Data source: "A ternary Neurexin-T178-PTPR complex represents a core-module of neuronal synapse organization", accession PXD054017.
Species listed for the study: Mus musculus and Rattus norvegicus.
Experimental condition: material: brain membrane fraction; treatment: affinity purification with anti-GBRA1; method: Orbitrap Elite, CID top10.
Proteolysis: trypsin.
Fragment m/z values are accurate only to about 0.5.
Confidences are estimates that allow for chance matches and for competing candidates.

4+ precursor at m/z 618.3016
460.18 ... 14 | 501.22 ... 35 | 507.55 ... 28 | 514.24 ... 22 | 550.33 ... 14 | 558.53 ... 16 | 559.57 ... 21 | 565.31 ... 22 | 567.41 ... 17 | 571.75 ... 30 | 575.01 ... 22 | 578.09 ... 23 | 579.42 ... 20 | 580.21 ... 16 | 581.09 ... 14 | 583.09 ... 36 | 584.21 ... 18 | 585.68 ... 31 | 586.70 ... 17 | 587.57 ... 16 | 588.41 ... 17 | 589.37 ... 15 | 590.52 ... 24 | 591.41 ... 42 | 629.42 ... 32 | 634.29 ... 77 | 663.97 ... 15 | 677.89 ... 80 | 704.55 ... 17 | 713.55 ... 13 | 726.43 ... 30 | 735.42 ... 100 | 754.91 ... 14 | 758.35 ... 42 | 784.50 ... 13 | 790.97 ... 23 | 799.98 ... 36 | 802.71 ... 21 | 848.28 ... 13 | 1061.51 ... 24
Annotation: 713.55 -> y6 | 585.68 -> y10^2+ | 634.29 -> y11^2+ +P | 677.89 -> y12^2+ +S | 735.42 -> y13^2+ +D | 799.98 -> y14^2+ +E | 571.75 -> y15^3+ +N | 514.24 -> b4 | 629.42 -> b5 +D | 758.35 -> b6 +E | 501.22 -> b8^2+ +NE
Shortlist:
- RVEEDENEDSPSNQKWVLAPK | 90%
Mods: none
Molecular formula: C105H164N30O39
Explained intensity: 46%
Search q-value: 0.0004
Source protein: Gamma-aminobutyric acid receptor subunit gamma-3 (Gabrg3, P27681)
Position in protein: 21-41
Species: Mus musculus